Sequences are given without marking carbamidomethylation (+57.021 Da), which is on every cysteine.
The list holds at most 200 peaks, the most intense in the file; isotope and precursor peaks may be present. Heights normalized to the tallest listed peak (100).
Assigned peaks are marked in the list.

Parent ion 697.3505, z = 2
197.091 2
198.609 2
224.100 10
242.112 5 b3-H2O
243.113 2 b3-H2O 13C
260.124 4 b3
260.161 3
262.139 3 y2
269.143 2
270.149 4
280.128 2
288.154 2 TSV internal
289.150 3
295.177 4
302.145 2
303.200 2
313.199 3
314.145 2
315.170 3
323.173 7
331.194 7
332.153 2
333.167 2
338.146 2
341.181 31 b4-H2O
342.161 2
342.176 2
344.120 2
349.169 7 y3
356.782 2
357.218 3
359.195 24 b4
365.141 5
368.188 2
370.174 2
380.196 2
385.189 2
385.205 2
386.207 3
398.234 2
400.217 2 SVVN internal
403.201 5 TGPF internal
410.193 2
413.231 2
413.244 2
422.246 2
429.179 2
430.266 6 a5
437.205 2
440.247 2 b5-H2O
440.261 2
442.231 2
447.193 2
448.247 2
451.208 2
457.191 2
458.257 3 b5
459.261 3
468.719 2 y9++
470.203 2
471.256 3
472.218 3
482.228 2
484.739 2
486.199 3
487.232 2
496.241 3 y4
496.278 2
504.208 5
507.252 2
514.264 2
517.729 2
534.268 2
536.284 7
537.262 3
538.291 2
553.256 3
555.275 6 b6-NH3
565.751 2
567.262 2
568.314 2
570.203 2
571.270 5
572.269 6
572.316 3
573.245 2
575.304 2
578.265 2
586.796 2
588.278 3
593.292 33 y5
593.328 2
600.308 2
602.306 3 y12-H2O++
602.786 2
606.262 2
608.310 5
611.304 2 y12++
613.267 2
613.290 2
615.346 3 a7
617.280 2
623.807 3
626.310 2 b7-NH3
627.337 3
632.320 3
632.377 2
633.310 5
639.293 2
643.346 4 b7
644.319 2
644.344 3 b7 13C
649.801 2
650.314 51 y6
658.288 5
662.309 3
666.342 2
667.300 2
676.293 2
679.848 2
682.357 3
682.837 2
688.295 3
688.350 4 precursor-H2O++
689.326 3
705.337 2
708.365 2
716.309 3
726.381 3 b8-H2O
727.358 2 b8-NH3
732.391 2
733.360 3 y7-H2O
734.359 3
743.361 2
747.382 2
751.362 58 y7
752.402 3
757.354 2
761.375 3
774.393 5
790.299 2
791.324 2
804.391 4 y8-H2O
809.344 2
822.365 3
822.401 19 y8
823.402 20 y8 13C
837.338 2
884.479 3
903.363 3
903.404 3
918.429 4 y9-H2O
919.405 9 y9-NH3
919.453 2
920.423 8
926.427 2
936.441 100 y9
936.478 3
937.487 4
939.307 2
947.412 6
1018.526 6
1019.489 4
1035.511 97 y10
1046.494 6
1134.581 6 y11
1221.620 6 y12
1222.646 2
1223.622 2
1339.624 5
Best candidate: ATSVVNATGPFSDK (near certain, 99%)
Modifications: none | Intensity explained: 59% | Bonds covered: 11 of 13 | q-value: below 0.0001 | Protein's organism: Schizosaccharomyces pombe | Neutral mass: 1392.686 Da

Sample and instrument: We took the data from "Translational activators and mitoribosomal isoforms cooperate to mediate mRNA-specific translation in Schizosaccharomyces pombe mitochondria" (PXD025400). Sample from Schizosaccharomyces pombe 927. Sample conditions: material: mitochondria; extract: anti-cMyc immunoprecipitate. Digested with trypsin. MS used: timsTOF Pro.